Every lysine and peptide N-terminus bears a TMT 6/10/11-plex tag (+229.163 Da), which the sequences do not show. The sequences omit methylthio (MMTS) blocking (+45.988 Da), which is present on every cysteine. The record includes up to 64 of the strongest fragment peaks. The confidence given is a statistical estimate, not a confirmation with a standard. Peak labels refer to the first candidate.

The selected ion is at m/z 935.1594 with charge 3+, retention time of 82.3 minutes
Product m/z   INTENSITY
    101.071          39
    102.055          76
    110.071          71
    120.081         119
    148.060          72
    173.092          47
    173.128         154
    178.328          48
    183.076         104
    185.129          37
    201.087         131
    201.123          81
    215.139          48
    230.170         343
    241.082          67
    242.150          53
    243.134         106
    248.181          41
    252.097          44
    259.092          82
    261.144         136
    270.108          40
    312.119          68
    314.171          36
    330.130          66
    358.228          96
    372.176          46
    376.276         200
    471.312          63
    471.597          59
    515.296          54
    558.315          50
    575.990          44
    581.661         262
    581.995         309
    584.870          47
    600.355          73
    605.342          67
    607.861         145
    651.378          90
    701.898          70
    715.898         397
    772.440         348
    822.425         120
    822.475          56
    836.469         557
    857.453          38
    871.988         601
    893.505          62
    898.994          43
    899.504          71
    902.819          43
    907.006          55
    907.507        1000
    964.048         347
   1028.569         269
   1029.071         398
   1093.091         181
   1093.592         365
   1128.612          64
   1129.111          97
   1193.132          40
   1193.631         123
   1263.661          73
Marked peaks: 148.060 is y(1), 261.144 is y(2), 358.228 is b(1), 471.312 is b(2), 600.355 is b(3), 857.453 is b(5), 607.861 is b(6)^2, 651.378 is b(7)^2, 715.898 is b(8)^2, 772.440 is b(9)^2, 836.469 is b(10)^2, 871.988 is b(11)^2, 907.507 is b(12)^2, 964.048 is b(13)^2, 1028.569 is b(14)^2, 1093.091 is b(15)^2, 1128.612 is b(16)^2, 1193.132 is b(17)^2, 243.134 is y(2)-H2O, 898.994 is b(12)-NH3^2, 1263.661 is b(19)-NH3^2, 173.092 is int. EA-CO, 173.128 is int. SL-CO, 183.076 is int. EA-H2O, 185.129 is int. AL, 201.087 is int. EA, 201.123 is int. SL, 241.082 is int. EE-H2O, 242.150 is int. LQ, 259.092 is int. EE, 312.119 is int. EEA-H2O, 314.171 is int. ALE, 330.130 is int. EEA, 372.176 is int. LEE, 101.071 is immonium Q, 102.055 is immonium E, 230.170 is tag ion, 1029.071 is b(14)^2 isotope, 1093.592 is b(15)^2 isotope, 1129.111 is b(16)^2 isotope
Assignment: QIEQEKSELQAALEEAEASLE
Estimated probability: 0.99
Precursor mass error: +0.8 ppm | Protein match: Myosin-1 (Myh1, Q5SX40) | Residues: 1539-1559 | Organism: Mus musculus | Specificity: one end was not made by the enzyme | Order not shown by the fragments: Q4-E5, A18-S19

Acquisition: The sample was prepared from Mus musculus. Proteins were cut into peptides with trypsin. The instrument in this experiment was Orbitrap Fusion Lumos.